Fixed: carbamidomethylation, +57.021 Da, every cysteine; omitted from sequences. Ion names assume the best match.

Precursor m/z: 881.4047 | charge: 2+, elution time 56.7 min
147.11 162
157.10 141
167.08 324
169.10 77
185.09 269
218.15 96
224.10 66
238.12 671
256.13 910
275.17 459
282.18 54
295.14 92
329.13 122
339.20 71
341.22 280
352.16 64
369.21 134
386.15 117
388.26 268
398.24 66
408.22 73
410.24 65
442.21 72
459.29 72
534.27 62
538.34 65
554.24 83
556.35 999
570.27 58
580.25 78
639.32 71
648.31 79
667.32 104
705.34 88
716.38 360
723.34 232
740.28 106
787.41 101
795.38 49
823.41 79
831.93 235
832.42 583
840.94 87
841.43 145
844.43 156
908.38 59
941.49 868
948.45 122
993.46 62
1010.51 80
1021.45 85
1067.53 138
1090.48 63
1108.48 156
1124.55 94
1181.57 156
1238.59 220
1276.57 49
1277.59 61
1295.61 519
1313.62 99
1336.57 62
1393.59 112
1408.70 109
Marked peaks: y1 (147.11); a2 (157.10); b2-H2O (167.08); int PA (169.10); b2 (185.09); y2 (218.15); b3-H2O (238.12); b3 (256.13); y3 (275.17); int PAL (282.18); int ACP (329.13); int PALG (339.20); a4 (341.22); b4 (369.21); int PGAC (386.15); y4 (388.26); b5-H2O (408.22); int PALGA (410.24); int CPAL (442.21); y5 (459.29); y12-H3PO4++ (534.27); int PGACPA (554.24); y6 (556.35); y16-H3PO4++ (648.31); y7 (716.38); b10-H3PO4 (723.34); y8 (787.41); precursor-H3PO4++ (832.42); y9 (844.43); y10 (941.49); b13-H3PO4 (948.45); y11-H3PO4 (1010.51); y12-H3PO4 (1067.53); y11-H2O (1090.48); y11 (1108.48); y13-H3PO4 (1124.55); y14-H3PO4 (1181.57); y15-H3PO4 (1238.59); b16-H3PO4 (1276.57); y16-H3PO4 (1295.61); y15 (1336.57); y16 (1393.59); y17-H3PO4 (1408.70)
Call: PSALGGGGGS[Phospho]PGACPALGAK, probability 99%
PTMs: phosphorylation on S10
Theoretical neutral mass: 1760.7917 Da
Mass error: +1.8 ppm
Explained intensity: 84%
Bonds covered: 15 of 19
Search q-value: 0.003
Protein match: Reticulon-3 (Rtn3, Q9ES97)
Residues: 22-41
Taxon: Mus musculus
Observed mass: 1760.795 Da
Cleavage: one end was not made by the enzyme
Stretches of unproven order: P1-S2

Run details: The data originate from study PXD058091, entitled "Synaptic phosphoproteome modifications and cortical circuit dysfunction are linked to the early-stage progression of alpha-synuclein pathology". The sample was obtained from Mus musculus. The sample: strain: C57; material: sensorimotor cortex homogenate; treatment: monomeric alpha-synuclein (control); time: 3 months post-injection; extract: phosphopeptide enrichment (PolyMAC). enzyme=trypsin. Instrument: Orbitrap Fusion Lumos (fragmentation by HCD).